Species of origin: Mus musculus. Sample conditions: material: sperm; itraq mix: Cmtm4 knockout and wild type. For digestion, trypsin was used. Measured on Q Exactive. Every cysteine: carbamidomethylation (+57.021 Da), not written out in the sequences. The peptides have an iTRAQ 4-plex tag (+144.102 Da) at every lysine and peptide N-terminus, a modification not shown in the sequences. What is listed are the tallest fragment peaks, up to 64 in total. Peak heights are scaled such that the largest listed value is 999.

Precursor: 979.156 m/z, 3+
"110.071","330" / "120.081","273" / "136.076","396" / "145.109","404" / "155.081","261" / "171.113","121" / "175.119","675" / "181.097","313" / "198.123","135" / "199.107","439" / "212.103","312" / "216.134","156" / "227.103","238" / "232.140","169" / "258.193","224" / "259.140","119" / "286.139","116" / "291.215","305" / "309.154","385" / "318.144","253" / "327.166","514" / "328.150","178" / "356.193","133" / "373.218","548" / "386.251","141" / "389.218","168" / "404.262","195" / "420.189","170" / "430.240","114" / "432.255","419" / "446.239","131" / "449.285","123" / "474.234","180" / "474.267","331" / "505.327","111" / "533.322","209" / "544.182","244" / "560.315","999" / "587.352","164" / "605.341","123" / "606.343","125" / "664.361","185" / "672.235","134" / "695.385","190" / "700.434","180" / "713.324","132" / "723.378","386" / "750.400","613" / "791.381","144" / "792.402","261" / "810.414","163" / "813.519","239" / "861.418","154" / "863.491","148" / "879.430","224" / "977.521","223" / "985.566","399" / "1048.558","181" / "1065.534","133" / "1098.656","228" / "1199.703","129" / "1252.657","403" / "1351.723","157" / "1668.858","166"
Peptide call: SSLQYSSPAPGGCGDQTLGDLLLTPTR, probability 99%
PTMs: only the fixed ones
Elemental formula: C122[13C]3H203N34[15N]O44S
Share of listed intensity explained: 59%
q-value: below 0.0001
Observed mass: 2934.446 Da
Order not fixed by the main ion series: S2-L3, S7-A9, P10-C13, G14-Q16, G19-D20, P25-T26
Identified fragments: 136.076 (immonium Y), 145.109 (cleaved tag), 155.081 (int. PG), 171.113 (int. LG), 175.119 (y1), 181.097 (int. TP-H2O), 199.107 (int. TP), 212.103 (int. PGG), 232.140 (b1), 259.140 (y2-NH3), 286.139 (int. LGD), 356.193 (y3-NH3), 373.218 (y3), 404.262 (a3), 432.255 (b3), 474.267 (y4), 544.182 (int. PGGCGD), 560.315 (b4), 587.352 (y5), 695.385 (a5), 700.434 (y6), 723.378 (b5), 750.400 (y14²⁺), 792.402 (b6-H2O), 810.414 (b6), 813.519 (y7), 879.430 (b7-H2O), 985.566 (y9), 1065.534 (b9), 1098.656 (y10), 1199.703 (y11)